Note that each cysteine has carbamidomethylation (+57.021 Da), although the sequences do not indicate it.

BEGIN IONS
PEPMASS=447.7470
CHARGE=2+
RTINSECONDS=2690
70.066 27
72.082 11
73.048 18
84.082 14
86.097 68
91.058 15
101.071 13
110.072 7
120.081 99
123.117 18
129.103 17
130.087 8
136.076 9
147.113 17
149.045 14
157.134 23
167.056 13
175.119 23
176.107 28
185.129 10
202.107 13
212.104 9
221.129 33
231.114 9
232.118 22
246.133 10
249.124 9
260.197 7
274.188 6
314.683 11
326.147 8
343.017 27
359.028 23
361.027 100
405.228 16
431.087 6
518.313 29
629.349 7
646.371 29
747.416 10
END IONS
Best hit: FTQLMVR (99%)
Elemental formula: C40H67N11O10S
Calculated monoisotopic mass: 893.4793 Da
Share of listed intensity explained: 43%
Cleavages seen: 6 of 6
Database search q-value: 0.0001
Protein's organism: Ectocarpus siliculosus
Order taken from the database: none
Ions assigned: 175.119 (y1), 274.188 (y2), 405.228 (y3), 518.313 (y4), 646.371 (y5), 747.416 (y6), 249.124 (b2), 629.349 (y5-NH3), 231.114 (b2-H2O), 221.129 (a2), 72.082 (imm. V), 86.097 (imm. L/I), 101.071 (imm. Q), 120.081 (imm. F)

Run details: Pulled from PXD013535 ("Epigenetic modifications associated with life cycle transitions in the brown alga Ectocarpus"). The sample was prepared from Ectocarpus siliculosus. The digesting enzyme was trypsin. Which instrument and fragmentation? Q Exactive HF-X and HCD.